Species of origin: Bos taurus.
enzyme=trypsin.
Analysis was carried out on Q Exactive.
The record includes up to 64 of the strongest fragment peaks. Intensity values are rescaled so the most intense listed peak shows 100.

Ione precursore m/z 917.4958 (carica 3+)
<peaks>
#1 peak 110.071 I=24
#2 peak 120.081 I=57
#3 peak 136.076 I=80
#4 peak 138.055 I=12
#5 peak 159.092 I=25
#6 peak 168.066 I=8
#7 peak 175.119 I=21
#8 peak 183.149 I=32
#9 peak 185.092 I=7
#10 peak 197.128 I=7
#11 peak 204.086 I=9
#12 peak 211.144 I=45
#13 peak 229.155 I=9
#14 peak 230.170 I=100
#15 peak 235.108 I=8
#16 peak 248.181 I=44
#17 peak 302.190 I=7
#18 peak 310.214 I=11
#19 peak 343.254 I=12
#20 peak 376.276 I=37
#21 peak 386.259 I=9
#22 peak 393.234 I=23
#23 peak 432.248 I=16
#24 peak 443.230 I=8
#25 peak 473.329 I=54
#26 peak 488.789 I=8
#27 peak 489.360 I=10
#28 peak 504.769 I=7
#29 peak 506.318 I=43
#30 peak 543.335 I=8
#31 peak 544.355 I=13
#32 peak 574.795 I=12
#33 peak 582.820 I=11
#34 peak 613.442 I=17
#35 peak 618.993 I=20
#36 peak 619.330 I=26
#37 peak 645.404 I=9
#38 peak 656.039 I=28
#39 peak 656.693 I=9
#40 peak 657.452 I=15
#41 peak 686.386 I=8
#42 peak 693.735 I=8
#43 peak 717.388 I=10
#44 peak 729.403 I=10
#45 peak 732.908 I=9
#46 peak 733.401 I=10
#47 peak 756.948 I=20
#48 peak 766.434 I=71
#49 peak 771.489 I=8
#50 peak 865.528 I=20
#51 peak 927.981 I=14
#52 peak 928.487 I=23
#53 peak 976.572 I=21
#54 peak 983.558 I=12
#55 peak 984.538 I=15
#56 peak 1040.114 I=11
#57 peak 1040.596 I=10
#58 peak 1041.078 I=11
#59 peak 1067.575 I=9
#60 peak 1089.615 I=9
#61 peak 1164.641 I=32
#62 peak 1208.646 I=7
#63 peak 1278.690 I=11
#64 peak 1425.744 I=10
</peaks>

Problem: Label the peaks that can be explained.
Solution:
110.071	H immonium
120.081	F immonium
136.076	Y immonium
175.119	y1
230.170	cleaved tag
393.234	b1
506.318	b2
582.820	y10++
613.442	y5
766.434	b4
865.528	y7
976.572	b6
1067.575	y9
1164.641	y10
1208.646	b8-H2O
1278.690	y11
1425.744	y12

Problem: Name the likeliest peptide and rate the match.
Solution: {"(tmt)-YIPYPLYSVFNPSDHDLVLIR": "99%"}

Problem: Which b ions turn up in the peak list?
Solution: b1, b2, b4 and b6.

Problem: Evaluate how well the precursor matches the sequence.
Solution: m/z (calc) = 917.4967; error = -1.0 ppm.

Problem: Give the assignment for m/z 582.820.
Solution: Identity of m/z 582.820: y10++ - the last 10 residues (PSDHDLVLIR), charge 2+.